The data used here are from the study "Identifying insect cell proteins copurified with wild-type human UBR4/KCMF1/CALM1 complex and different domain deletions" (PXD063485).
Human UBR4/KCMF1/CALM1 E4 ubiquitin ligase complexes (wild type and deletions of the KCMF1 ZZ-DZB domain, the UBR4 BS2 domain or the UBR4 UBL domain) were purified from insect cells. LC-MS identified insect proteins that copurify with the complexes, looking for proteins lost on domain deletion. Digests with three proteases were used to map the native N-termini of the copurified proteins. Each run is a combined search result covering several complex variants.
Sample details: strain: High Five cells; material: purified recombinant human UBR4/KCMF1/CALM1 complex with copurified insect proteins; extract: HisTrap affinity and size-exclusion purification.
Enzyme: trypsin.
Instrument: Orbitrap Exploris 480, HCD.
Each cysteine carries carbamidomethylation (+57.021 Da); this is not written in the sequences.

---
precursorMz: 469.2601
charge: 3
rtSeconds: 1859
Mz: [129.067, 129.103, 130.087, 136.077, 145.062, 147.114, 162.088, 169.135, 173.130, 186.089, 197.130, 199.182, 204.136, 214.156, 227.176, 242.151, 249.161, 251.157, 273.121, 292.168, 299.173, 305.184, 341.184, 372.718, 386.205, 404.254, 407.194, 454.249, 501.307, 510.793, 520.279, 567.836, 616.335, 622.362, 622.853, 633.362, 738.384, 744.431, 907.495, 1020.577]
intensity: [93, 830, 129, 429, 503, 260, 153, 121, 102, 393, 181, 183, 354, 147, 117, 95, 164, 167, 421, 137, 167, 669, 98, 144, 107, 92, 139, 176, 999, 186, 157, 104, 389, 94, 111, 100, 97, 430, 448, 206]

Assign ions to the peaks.
  129.103 y1-18
  130.087 y1-17
  136.077 Imm-Y
  145.062 b2
  147.114 y1
  169.135 internal PV-28
  186.089 internal GQ
  197.130 internal PV
  199.182 internal IL-28
  204.136 y2
  227.176 internal IL
  242.151 y5-18(2+)
  251.157 y5(2+)
  273.121 b3
  292.168 internal YK
  299.173 internal GQI
  305.184 y3
  341.184 internal KDP
  372.718 y7(2+)
  386.205 b4
  404.254 y4
  407.194 internal YKD
  454.249 y8(2+)
  501.307 y5
  510.793 y9(2+)
  520.279 internal LYKD
  616.335 y6
  622.362 y11-18(2+)
  622.853 y11-17(2+)
  744.431 y7
  907.495 y8
  1020.577 y9

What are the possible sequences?
SGQILYKDPVTGK
Reliability: high

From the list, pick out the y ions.
y1, y2, y3, y4, y5, y6, y7, y8 and y9.

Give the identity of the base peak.
Peak m/z 501.307 -> y5: the last 5 residues (PVTGK), charge 1+.

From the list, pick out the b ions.
b2, b3 and b4.

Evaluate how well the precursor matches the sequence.
Since the calculated m/z is 469.2610, the error works out to -2.0 ppm.